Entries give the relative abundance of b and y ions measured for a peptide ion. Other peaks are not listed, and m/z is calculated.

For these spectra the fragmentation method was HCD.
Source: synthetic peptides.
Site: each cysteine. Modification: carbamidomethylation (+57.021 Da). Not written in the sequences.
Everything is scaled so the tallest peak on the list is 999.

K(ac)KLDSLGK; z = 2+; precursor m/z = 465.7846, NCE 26
mz 147.113 intens 280 <y1>
mz 204.134 intens 589 <y2>
mz 299.208 intens 400 <b2>
mz 317.218 intens 70 <y3>
mz 380.732 intens 60 <y7++>
mz 404.250 intens 390 <y4>
mz 412.292 intens 140 <b3>
mz 519.277 intens 220 <y5>
mz 527.319 intens 300 <b4>
mz 614.351 intens 140 <b5>
mz 632.361 intens 999 <y6>
mz 727.435 intens 270 <b6>
mz 760.456 intens 280 <y7>
mz 784.456 intens 190 <b7>

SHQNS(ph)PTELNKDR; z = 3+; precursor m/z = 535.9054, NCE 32
mz 175.119 intens 260 <y1>
mz 209.624 intens 10 <y3++>
mz 225.098 intens 999 <b2>
mz 266.646 intens 70 <y4++>
mz 290.146 intens 100 <y2>
mz 323.188 intens 200 <y5++>
mz 353.157 intens 170 <b3>
mz 387.709 intens 100 <y6++>
mz 416.653 intens 20 <b7++>
mz 418.241 intens 180 <y3>
mz 438.233 intens 30 <y7++>
mz 467.200 intens 100 <b4>
mz 481.174 intens 10 <b8++>
mz 486.759 intens 410 <y8++>
mz 532.284 intens 609 <y4>
mz 627.280 intens 20 <y10++>
mz 645.368 intens 500 <y5>
mz 716.299 intens 70 <b12++>
mz 774.410 intens 340 <y6>
mz 875.458 intens 110 <y7>
mz 961.341 intens 60 <b8>
mz 972.511 intens 90 <y8>
mz 1074.425 intens 10 <b9>

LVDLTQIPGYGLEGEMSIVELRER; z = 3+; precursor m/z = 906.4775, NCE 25
mz 213.160 intens 40 <b2>
mz 328.187 intens 110 <b3>
mz 441.271 intens 30 <b4>
mz 542.318 intens 40 <b5>
mz 670.377 intens 80 <b6>
mz 783.461 intens 110 <b7>
mz 809.417 intens 30 <y14++>
mz 919.459 intens 20 <y16++>
mz 967.986 intens 999 <y17++>
mz 1024.528 intens 150 <y18++>
mz 1088.557 intens 110 <y19++>
mz 1139.081 intens 130 <y20++>
mz 1195.623 intens 20 <y21++>
mz 1253.136 intens 70 <y22++>

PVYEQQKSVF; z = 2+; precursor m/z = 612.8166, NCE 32
mz 166.086 intens 999 <y1>
mz 197.128 intens 699 <b2>
mz 265.155 intens 90 <y2>
mz 360.192 intens 150 <b3>
mz 480.282 intens 160 <y4>
mz 480.743 intens 80 <b8++>
mz 489.234 intens 180 <b4>
mz 530.277 intens 40 <b9++>
mz 608.340 intens 50 <y5>
mz 617.293 intens 130 <b5>
mz 736.399 intens 80 <y6>
mz 745.352 intens 210 <b6>
mz 865.441 intens 80 <y7>
mz 873.446 intens 70 <b7>
mz 960.479 intens 100 <b8>
mz 1028.505 intens 170 <y8>
mz 1059.547 intens 50 <b9>

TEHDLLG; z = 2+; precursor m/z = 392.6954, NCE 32
mz 189.123 intens 80 <y2>
mz 231.098 intens 10 <b2>
mz 242.095 intens 90 <b4++>
mz 298.637 intens 20 <b5++>
mz 368.156 intens 120 <b3>
mz 483.183 intens 999 <b4>
mz 596.267 intens 360 <b5>

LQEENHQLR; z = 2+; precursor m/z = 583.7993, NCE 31
mz 175.119 intens 150 <y1>
mz 242.150 intens 340 <b2>
mz 277.164 intens 20 <y4++>
mz 288.203 intens 100 <y2>
mz 371.193 intens 70 <b3>
mz 416.262 intens 170 <y3>
mz 463.228 intens 100 <y7++>
mz 500.235 intens 40 <b4>
mz 527.257 intens 210 <y8++>
mz 553.320 intens 120 <y4>
mz 667.363 intens 210 <y5>
mz 751.337 intens 60 <b6>
mz 796.406 intens 310 <y6>
mz 925.449 intens 999 <y7>
mz 992.480 intens 40 <b8>
mz 1053.507 intens 70 <y8>

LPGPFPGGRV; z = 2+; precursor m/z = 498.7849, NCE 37
mz 118.086 intens 20 <y1>
mz 211.144 intens 170 <b2>
mz 243.145 intens 80 <y5++>
mz 268.166 intens 20 <b3>
mz 316.679 intens 20 <y6++>
mz 365.206 intens 70 <y7++>
mz 388.230 intens 60 <y4>
mz 393.716 intens 20 <y8++>
mz 442.243 intens 130 <y9++>
mz 485.283 intens 999 <y5>
mz 632.352 intens 160 <y6>
mz 729.404 intens 240 <y7>
mz 786.426 intens 689 <y8>
mz 883.478 intens 110 <y9>

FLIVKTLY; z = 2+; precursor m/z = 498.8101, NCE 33
mz 182.081 intens 989 <y1>
mz 261.160 intens 999 <b2>
mz 295.165 intens 90 <y2>
mz 374.244 intens 80 <b3>
mz 396.213 intens 90 <y3>
mz 524.308 intens 719 <y4>
mz 623.376 intens 759 <y5>
mz 702.455 intens 100 <b6>
mz 736.460 intens 609 <y6>
mz 849.544 intens 90 <y7>

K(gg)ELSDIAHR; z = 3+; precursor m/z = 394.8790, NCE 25
mz 156.593 intens 70 <y2++>
mz 175.119 intens 150 <y1>
mz 192.111 intens 130 <y3++>
mz 243.140 intens 10 <b3++>
mz 248.653 intens 270 <y4++>
mz 306.167 intens 70 <y5++>
mz 312.178 intens 420 <y2>
mz 344.169 intens 10 <b5++>
mz 349.683 intens 110 <y6++>
mz 372.188 intens 150 <b2>
mz 383.215 intens 999 <y3>
mz 406.225 intens 210 <y7++>
mz 470.746 intens 90 <y8++>
mz 485.272 intens 130 <b3>
mz 496.299 intens 190 <y4>
mz 572.304 intens 30 <b4>
mz 611.326 intens 200 <y5>
mz 687.331 intens 390 <b5>
mz 698.358 intens 270 <y6>
mz 800.415 intens 80 <b6>
mz 811.442 intens 100 <y7>
mz 871.452 intens 10 <b7>
mz 940.485 intens 70 <y8>

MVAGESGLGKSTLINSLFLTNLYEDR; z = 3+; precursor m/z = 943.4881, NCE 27
mz 175.119 intens 130 <y1>
mz 231.116 intens 260 <b2>
mz 290.146 intens 140 <y2>
mz 302.153 intens 110 <b3>
mz 359.175 intens 40 <b4>
mz 419.188 intens 170 <y3>
mz 488.217 intens 110 <b5>
mz 575.249 intens 50 <b6>
mz 582.252 intens 340 <y4>
mz 585.793 intens 30 <y9++>
mz 616.321 intens 90 <b13++>
mz 632.271 intens 30 <b7>
mz 642.335 intens 10 <y10++>
mz 672.863 intens 60 <b14++>
mz 695.336 intens 150 <y5>
mz 729.885 intens 70 <b15++>
mz 745.355 intens 100 <b8>
mz 773.401 intens 280 <b16++>
mz 799.415 intens 20 <y13++>
mz 802.376 intens 30 <b9>
mz 809.379 intens 430 <y6>
mz 829.943 intens 60 <b17++>
mz 903.477 intens 80 <b18++>
mz 910.427 intens 859 <y7>
mz 930.471 intens 40 <b10>
mz 960.019 intens 10 <b19++>
mz 1010.543 intens 30 <b20++>
mz 1014.044 intens 10 <y17++>
mz 1017.503 intens 30 <b11>
mz 1023.511 intens 659 <y8>
mz 1042.555 intens 30 <y18++>
mz 1099.097 intens 10 <y19++>
mz 1118.551 intens 60 <b12>
mz 1124.106 intens 60 <b22++>
mz 1127.608 intens 40 <y20++>
mz 1170.579 intens 999 <y9>
mz 1171.124 intens 80 <y21++>
mz 1231.635 intens 170 <b13>
mz 1264.156 intens 60 <y23++>
mz 1283.663 intens 180 <y10>
mz 1299.674 intens 150 <y24++>
mz 1344.719 intens 130 <b14>
mz 1370.695 intens 130 <y11>
mz 1458.762 intens 30 <b15>
mz 1484.738 intens 150 <y12>
mz 1545.794 intens 20 <b16>
mz 1597.822 intens 30 <y13>
mz 1658.878 intens 30 <b17>

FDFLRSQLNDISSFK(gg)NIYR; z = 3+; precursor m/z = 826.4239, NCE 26
mz 175.119 intens 130 <y1>
mz 263.103 intens 130 <b2>
mz 338.182 intens 160 <y2>
mz 451.266 intens 50 <y3>
mz 477.761 intens 110 <y6++>
mz 504.269 intens 60 <b8++>
mz 521.277 intens 190 <y7++>
mz 561.291 intens 50 <b9++>
mz 564.793 intens 210 <y8++>
mz 565.309 intens 410 <y4>
mz 618.804 intens 619 <b10++>
mz 621.336 intens 160 <y9++>
mz 675.346 intens 90 <b11++>
mz 679.356 intens 80 <b5>
mz 718.862 intens 70 <b12++>
mz 735.870 intens 70 <y11++>
mz 762.378 intens 50 <b13++>
mz 807.447 intens 350 <y5>
mz 894.447 intens 150 <b7>
mz 954.516 intens 230 <y6>
mz 956.981 intens 60 <b15++>
mz 1007.531 intens 150 <b8>
mz 1041.548 intens 380 <y7>
mz 1070.545 intens 50 <b17++>
mz 1108.085 intens 110 <y17++>
mz 1128.580 intens 999 <y8>
mz 1152.076 intens 70 <b18++>
mz 1236.601 intens 509 <b10>
mz 1241.664 intens 100 <y9>
mz 1349.685 intens 190 <b11>
mz 1436.717 intens 80 <b12>

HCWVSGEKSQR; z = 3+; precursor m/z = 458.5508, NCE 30
mz 175.119 intens 180 <y1>
mz 242.592 intens 30 <b3++>
mz 259.656 intens 180 <y4++>
mz 298.097 intens 539 <b2>
mz 303.178 intens 90 <y2>
mz 324.177 intens 20 <y5++>
mz 335.642 intens 90 <b5++>
mz 352.688 intens 160 <y6++>
mz 390.210 intens 859 <y3>
mz 396.204 intens 440 <y7++>
mz 445.738 intens 160 <y8++>
mz 484.176 intens 460 <b3>
mz 518.305 intens 589 <y4>
mz 538.778 intens 270 <y9++>
mz 583.245 intens 270 <b4>
mz 618.793 intens 609 <y10++>
mz 647.347 intens 200 <y5>
mz 670.277 intens 30 <b5>
mz 704.369 intens 549 <y6>
mz 727.298 intens 160 <b6>
mz 791.401 intens 999 <y7>
mz 856.341 intens 180 <b7>
mz 890.469 intens 350 <y8>